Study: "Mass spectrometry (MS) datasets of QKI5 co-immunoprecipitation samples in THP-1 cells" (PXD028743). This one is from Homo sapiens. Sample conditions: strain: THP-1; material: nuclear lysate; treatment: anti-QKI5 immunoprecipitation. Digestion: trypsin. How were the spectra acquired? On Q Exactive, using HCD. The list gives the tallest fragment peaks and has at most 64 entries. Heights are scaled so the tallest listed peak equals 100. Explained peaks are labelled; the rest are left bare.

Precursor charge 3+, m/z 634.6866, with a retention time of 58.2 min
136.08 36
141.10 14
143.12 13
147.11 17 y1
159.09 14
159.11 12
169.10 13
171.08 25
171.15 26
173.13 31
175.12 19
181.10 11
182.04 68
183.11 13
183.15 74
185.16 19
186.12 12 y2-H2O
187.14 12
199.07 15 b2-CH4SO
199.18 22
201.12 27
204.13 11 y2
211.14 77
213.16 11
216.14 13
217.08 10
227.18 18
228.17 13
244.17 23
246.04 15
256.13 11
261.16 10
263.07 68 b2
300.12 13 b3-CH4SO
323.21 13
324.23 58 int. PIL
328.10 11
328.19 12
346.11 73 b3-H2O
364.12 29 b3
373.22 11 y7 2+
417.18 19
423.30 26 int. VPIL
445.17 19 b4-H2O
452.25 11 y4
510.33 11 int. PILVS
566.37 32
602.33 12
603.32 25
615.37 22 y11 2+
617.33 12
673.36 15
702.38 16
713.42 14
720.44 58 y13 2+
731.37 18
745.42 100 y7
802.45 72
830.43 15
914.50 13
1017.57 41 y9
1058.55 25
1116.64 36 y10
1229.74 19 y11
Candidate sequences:
  DM[Oxidation]TVPILVSK[Carbamidomethyl]PPVFTGK, probability 0.70
  another sequence or form, probability 0.30
Measured neutral mass: 1901.038 Da